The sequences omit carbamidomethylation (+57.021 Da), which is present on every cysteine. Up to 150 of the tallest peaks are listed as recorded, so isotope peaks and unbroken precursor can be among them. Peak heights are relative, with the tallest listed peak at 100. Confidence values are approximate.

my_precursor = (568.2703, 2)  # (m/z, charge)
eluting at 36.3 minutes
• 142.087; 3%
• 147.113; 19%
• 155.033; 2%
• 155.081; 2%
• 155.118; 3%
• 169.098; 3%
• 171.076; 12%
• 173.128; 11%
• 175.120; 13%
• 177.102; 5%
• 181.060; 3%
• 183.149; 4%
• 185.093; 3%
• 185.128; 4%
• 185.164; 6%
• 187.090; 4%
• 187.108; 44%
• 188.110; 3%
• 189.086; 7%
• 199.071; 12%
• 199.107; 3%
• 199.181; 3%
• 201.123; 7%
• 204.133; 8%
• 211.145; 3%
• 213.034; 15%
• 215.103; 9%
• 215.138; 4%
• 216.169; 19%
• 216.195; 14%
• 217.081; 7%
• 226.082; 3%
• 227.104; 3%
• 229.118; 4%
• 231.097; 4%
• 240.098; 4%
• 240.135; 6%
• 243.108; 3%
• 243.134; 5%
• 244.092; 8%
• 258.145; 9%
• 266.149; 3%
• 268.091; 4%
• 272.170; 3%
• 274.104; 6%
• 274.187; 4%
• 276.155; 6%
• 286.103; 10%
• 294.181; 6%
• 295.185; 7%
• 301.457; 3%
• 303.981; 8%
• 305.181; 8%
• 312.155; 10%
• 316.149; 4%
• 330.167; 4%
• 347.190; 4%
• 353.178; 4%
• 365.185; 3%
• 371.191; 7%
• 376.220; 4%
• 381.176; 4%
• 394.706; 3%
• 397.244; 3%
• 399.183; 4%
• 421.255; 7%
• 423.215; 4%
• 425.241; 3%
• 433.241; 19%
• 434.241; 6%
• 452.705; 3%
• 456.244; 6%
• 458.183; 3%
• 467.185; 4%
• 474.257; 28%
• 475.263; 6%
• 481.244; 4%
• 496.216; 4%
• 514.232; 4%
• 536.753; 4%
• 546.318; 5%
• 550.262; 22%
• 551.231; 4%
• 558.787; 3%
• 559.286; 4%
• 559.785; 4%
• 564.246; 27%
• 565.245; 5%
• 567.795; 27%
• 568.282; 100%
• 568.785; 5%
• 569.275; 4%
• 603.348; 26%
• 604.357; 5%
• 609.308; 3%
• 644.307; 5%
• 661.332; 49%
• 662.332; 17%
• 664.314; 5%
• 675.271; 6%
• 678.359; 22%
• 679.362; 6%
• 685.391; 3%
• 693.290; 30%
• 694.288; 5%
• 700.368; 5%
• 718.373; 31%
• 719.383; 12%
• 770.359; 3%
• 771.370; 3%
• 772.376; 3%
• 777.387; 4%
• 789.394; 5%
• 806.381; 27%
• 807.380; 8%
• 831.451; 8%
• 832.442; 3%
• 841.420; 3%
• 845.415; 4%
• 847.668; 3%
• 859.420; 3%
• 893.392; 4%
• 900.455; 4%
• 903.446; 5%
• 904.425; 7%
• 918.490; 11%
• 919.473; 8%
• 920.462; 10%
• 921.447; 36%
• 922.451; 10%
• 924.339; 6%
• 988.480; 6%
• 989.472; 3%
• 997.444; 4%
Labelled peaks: {"147.113": "y1", "276.155": "y2", "347.190": "y3", "564.246": "y5", "693.290": "y6", "806.381": "y7", "919.473": "y8", "217.081": "b2", "330.167": "b3", "258.145": "y2-H2O", "675.271": "y6-H2O", "988.480": "y9-H2O", "199.071": "b2-H2O", "312.155": "b3-H2O", "425.241": "b4-H2O", "189.086": "a2", "565.245": "y5 isotope", "694.288": "y6 isotope", "807.380": "y7 isotope"}
Proposed sequence: ESLLEGCAEK
Assignment confidence: firm, 99%
PTMs: only the fixed ones; Molecular formula: C46H78N12O19S; Calculated mass: 1134.5227 Da; Precursor error: +3.0 ppm; Intensity explained: 18%; Bonds covered: 7 of 9; Source protein: Tetratricopeptide repeat domain 33 (TTC33, A0ABI0P5Q1); Location: 49-58; Taxon: Bos taurus; Precursor neutral mass: 1134.526 Da; Order taken from the database: E1-S2, G6-C7
Another precursor seems to contribute: ESSLDGLGATGK (2+, m/z 567.79): y2 204.133, y3 305.181, y4 376.220, y5 433.241, y7 603.348, y8 718.373, y10 918.490

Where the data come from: Sampled organism(s): Bos taurus. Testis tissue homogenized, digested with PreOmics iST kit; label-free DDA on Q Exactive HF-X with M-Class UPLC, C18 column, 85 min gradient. Sample details: material: testes parenchyma. The enzyme used for digestion was trypsin. Fragmentation was carried out by HCD.